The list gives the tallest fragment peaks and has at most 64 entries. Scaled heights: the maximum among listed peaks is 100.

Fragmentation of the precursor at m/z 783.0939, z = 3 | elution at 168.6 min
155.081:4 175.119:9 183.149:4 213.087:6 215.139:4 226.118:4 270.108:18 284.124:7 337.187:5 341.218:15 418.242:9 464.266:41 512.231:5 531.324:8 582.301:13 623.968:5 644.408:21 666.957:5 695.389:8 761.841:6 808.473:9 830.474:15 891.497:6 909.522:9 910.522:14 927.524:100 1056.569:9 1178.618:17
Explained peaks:
y(1): 175.119
y(4): 418.242
y(5): 531.324
y(6): 644.408
y(8): 830.474
y(9): 927.524
y(9)²⁺: 464.266
y(10): 1056.569
b(5): 582.301
b(6): 695.389
b(7): 808.473
b(8): 909.522
b(11): 1178.618
a(2): 183.149
int PG: 155.081
int PD: 213.087
int IT: 215.139
int PDG: 270.108
int EPG: 284.124
int PDGLE: 512.231
Top candidate: LPAHYLITPDGLEPGELISGVR (confidence 99%)
Modifications: none; Calculated mass: 2346.2583 Da; Bonds covered: 12 of 21; Species: Pseudomonas aeruginosa; Precursor neutral mass: 2346.260 Da

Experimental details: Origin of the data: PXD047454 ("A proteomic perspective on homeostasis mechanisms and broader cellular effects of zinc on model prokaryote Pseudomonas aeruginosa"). The specimen is from Pseudomonas aeruginosa PAO1. Sample details: material: cells; medium: M9 minimal medium; time: 16 h (mid-log phase). Digestion enzyme: trypsin. The mass spectrometer was Q Exactive.